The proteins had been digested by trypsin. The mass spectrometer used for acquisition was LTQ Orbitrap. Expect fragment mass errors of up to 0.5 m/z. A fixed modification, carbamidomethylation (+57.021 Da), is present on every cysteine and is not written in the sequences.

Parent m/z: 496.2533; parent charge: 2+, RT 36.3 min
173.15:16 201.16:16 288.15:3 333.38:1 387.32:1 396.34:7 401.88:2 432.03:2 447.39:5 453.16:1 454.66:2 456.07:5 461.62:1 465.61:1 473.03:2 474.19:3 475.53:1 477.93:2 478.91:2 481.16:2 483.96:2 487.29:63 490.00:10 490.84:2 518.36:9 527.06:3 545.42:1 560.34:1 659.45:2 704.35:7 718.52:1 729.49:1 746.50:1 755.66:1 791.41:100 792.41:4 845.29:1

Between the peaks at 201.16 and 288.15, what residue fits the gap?
gap=86.99; residue=serine (S); residue mass=87.03

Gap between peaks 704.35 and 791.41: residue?
The observed gap, 87.06, agrees with the residue mass of serine (S), 87.03.

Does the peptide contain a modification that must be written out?
No.

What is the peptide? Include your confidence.
  LSSAWNWK (probable)
  LSSWANWK (outside chance)
The peaks leave doubt about the order of one residue pair.

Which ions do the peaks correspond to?
y_3 = 447.39; y_5 = 704.35; y_6 = 791.41; y_6^2 = 396.34; b_2 = 201.16; b_3 = 288.15; a_2 = 173.15; precursor-H2O^2 = 487.29; y_6+i = 792.41

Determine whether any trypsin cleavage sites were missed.
No, none.

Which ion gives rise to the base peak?
m/z 791.41 = y_6; the last 6 residues (SAWNWK), charge 1+.

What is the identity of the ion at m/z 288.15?
At m/z 288.15: b_3, corresponding to the first 3 residues (LSS), charge 1+.

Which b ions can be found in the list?
b2 and b3.